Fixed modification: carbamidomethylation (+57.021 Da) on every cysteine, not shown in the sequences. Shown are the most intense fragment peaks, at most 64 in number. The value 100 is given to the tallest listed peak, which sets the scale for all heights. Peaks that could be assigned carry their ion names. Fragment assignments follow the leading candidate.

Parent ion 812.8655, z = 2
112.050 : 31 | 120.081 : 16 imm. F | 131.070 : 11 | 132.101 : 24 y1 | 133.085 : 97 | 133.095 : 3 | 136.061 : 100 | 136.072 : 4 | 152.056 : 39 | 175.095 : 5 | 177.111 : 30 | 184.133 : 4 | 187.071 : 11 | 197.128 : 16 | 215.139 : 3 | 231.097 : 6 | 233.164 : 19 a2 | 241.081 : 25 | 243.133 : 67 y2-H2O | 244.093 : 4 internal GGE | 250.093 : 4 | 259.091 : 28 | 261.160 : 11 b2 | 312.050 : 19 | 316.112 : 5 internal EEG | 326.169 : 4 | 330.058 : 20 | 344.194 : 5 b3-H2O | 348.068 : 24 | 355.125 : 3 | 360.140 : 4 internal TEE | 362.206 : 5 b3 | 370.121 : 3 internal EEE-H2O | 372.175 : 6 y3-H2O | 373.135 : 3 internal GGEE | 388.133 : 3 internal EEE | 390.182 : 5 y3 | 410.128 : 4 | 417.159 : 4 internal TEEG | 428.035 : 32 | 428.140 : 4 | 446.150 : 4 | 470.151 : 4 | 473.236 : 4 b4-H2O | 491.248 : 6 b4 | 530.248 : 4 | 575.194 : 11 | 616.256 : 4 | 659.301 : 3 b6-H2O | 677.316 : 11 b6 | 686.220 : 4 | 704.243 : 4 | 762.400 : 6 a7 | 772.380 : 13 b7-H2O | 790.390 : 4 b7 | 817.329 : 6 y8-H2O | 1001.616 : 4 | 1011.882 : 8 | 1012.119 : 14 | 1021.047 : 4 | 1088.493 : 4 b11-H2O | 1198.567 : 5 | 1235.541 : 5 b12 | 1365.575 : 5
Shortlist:
* FLTEEGLSDGGEEEL (confident, 99%)
Mods: none | Monoisotopic mass: 1623.7152 Da | Precursor mass error: +0.8 ppm | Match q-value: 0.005 | Protein: Transcriptional repressor NrdR (nrdR, B8H533) | Location: 143-157 | Taxon: Caulobacter vibrioides

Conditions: The sample comes from Caulobacter vibrioides NA1000. The sample: strain: NA1000; material: cells; genotype: wild type; time: exponential phase; medium: PYE; extract: SCX fraction, IMAC phosphopeptide enrichment. Proteins were proteolysed with trypsin. These are HCD spectra acquired on Q Exactive.